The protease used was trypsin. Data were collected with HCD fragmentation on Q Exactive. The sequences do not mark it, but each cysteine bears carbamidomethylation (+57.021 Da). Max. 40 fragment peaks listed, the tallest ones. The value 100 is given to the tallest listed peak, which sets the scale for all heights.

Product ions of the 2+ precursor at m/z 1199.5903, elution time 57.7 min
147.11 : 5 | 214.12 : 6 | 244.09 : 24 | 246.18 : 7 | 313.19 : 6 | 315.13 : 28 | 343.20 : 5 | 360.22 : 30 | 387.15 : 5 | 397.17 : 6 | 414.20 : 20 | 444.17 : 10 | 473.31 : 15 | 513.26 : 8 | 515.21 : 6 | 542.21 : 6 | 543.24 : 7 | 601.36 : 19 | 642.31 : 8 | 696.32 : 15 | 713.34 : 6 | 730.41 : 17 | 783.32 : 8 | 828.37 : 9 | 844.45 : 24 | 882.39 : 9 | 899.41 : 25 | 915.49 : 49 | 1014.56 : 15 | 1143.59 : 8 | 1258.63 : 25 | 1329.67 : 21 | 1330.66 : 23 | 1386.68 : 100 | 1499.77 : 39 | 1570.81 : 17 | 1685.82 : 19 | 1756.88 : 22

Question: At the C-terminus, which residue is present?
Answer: Lysine, i.e. K.

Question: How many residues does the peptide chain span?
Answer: Peptide length = 23 residues.

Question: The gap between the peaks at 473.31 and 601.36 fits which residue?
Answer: Difference 128.05, in line with glutamine (Q) (residue mass 128.06).

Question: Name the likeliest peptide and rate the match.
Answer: VVNEAEADALGADEVANEQINVK, 0.99

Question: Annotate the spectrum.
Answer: {"y1": 147.11, "internal VN": 214.12, "internal NE": 244.09, "y2": 246.18, "b3": 313.19, "internal NEA": 315.13, "y3-NH3": 343.20, "y3": 360.22, "internal AEAD": 387.15, "internal VNEA": 414.20, "internal NEAE": 444.17, "y4": 473.31, "b5": 513.26, "y5": 601.36, "b6": 642.31, "b7-NH3": 696.32, "b7": 713.34, "y6": 730.41, "b8": 828.37, "y7": 844.45, "b9": 899.41, "y8": 915.49, "y9": 1014.56, "y10": 1143.59, "y11": 1258.63, "y12": 1329.67, "y12 isotope": 1330.66, "y13": 1386.68, "y14": 1499.77, "y15": 1570.81, "y16": 1685.82, "y17": 1756.88}

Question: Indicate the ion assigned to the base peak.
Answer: mz=1386.68; ion=y13; description=the last 13 residues (GADEVANEQINVK), charge 1+

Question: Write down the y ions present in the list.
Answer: y1, y2, y3, y4, y5, y6, y7, y8, y9, y10, y11, y12, y13, y14, y15, y16 and y17.